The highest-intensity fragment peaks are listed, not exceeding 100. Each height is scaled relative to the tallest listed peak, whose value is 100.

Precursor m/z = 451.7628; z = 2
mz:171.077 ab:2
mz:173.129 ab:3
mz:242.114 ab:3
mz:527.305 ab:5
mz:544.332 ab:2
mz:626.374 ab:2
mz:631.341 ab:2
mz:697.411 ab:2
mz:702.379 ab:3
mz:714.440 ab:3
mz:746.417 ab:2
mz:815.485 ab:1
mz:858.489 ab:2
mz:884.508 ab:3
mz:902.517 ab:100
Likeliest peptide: STAVGVRGR
Match probability: 90%
Error: +1.9 ppm | Share of listed intensity explained: 90% | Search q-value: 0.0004 | Measured neutral mass: 901.511 Da
What each peak is: b2-H2O 171.077; b3-H2O 242.114; y5-NH3 527.305; y5 544.332; y6-NH3 626.374; y7-NH3 697.411; y7 714.440; y8 815.485; parent 902.517

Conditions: In terms of species, the sample is from Homo sapiens. Was there a digestion step? No, the peptides were measured without protease treatment. Acquisition instrument: Orbitrap Ascend.